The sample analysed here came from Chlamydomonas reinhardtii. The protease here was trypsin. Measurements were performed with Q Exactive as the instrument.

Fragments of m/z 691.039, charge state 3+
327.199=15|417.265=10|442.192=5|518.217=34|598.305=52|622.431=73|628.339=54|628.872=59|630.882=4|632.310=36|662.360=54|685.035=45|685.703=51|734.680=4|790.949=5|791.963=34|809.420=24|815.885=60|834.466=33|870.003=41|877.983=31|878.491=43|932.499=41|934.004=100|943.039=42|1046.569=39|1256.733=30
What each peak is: {"1256.73": "y11", "628.87": "y11(2+)", "790.95": "y14(2+) +NPL", "834.47": "y15(2+) +S", "877.98": "y16(2+) +S", "685.04": "p-H2O(3+)", "878.49": "y16(2+) isotope"}
Putative IDs:
#1 STQSSNPLVLIDEVDKLGR, 0.60
Measured neutral mass: 2070.095 Da